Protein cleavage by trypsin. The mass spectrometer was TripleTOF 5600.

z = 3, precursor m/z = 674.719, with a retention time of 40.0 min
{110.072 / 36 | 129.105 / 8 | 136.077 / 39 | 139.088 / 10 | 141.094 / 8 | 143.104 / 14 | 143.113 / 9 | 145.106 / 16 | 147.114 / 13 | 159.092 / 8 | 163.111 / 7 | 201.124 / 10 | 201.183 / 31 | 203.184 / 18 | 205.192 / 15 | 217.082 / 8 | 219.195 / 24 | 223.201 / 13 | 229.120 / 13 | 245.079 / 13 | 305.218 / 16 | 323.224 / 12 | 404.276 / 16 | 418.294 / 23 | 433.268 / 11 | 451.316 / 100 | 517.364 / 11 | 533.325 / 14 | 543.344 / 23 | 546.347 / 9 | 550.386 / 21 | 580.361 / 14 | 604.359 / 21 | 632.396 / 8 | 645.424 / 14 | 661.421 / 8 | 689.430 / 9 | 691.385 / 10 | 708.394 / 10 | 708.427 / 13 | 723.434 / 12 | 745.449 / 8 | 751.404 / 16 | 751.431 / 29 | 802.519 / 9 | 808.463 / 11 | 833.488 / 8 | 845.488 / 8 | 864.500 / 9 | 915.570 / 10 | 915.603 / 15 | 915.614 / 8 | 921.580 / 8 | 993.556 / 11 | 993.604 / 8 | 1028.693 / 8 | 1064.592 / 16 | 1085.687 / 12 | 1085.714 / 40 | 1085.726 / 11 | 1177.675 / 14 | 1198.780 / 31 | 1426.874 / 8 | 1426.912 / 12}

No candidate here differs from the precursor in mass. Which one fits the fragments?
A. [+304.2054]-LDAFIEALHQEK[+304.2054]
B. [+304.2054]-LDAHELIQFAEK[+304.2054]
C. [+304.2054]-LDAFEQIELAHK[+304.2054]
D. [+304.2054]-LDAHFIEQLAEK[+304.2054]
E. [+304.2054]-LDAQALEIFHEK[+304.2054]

A, namely [+304.2054]-LDAFIEALHQEK[+304.2054].

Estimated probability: 0.99
Assigned peaks: y1 = 451.316; y2 = 580.361; y3 = 708.427; y4 = 845.488; b1 = 418.294; b2 = 533.325; b3 = 604.359; b4 = 751.431; b5 = 864.500; b6 = 993.556; b7 = 1064.592; b8 = 1177.675; y3-NH3 = 691.385; a4 = 723.434; H immonium = 110.072